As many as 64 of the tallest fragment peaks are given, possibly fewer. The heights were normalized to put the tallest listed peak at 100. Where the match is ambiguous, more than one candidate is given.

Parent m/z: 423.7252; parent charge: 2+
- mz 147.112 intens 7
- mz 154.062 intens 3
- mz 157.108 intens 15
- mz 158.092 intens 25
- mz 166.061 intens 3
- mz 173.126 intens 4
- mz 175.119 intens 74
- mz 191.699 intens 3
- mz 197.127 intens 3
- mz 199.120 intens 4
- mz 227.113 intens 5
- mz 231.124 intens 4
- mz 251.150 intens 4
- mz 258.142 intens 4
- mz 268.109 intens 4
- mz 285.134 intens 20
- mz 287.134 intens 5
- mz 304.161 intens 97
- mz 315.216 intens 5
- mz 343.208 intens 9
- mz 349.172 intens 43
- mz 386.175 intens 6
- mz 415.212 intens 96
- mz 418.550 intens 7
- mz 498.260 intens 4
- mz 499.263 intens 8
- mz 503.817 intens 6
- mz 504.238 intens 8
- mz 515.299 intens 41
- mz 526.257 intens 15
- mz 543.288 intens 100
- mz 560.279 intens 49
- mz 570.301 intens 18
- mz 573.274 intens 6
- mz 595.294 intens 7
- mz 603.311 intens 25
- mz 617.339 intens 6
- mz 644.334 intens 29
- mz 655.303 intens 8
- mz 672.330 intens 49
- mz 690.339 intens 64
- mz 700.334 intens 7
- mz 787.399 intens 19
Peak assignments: b5 (543.288) | y2 (304.161) | precursor-NH3++ (415.212) | y1 (175.119) | y6 (690.339) | b6 (672.330) | a6 (644.334) | y5 (603.311) | y1-NH3 (158.092) | y1-H2O (157.108) | b5-NH3 (526.257) | b3 (343.208) | b6-NH3 (655.303) | y4 (504.238) | a3 (315.216) | b2-NH3 (227.113) | y2-NH3 (287.134) | internal-SVA (258.142)
Interpretation: RSVAEER (confidence 99%)
Modifications: none; Molecular formula: C33H59N13O13; Calculated monoisotopic mass: 845.4355 Da; Precursor mass error: +0.4 ppm; Backbone bonds with an ion: 5 of 6; Residues the ladder does not order: A4-E5

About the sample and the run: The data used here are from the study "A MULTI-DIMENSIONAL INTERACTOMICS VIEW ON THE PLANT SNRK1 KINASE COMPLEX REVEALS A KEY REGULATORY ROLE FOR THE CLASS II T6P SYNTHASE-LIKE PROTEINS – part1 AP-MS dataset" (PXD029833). Organism: Arabidopsis thaliana. Protease for the digest: trypsin.